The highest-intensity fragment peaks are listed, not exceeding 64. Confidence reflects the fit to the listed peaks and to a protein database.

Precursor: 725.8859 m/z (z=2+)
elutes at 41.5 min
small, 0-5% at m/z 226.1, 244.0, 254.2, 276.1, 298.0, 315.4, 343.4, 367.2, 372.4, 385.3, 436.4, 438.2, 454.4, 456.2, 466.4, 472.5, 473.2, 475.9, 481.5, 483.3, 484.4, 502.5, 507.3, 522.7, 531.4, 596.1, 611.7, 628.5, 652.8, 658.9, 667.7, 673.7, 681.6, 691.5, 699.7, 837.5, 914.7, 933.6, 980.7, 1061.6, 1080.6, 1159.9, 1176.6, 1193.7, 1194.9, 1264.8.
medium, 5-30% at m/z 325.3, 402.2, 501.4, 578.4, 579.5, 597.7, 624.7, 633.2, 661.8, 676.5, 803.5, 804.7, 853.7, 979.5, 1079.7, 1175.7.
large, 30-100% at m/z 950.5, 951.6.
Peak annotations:
950.5: y8
951.6: y8 13C
676.5: y12++
633.2: y11++
597.7: y10++
1079.7: y9
979.5: b9
501.4: b5
853.7: y7
472.5: y4
628.5: y5
475.9: y8++
484.4: b5-NH3
276.1: y2
1061.6: y9-H2O
933.6: y8-NH3
980.7: b9 13C
1080.6: y9 13C
1193.7: y10
483.3: b5-H2O
502.5: b5 13C
454.4: y4-H2O
Sequences that fit:
1) VSANEPQPRPVKE [0.99]
Modified residues: none
Elemental formula: C62H103N19O21
Calculated monoisotopic mass: 1449.7576 Da
Matched intensity: 60%
Backbone bonds with an ion: 9 of 12
From protein: Uncharacterized serine-rich protein C18E5.07 (SPBC18E5.07, O94497)
Protein positions: 390-402

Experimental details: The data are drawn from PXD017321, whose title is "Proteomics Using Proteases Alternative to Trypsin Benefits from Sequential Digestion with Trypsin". This sample is of Schizosaccharomyces pombe OY26 origin. Experimental condition: strain: oy26; material: whole cell lysate; extract: in-gel digest with GluC. Cleavage enzyme: Glu-C. Spectra were acquired by CID fragmentation; the instrument was LTQ Orbitrap Elite. Fragment m/z values are accurate only to about 0.5.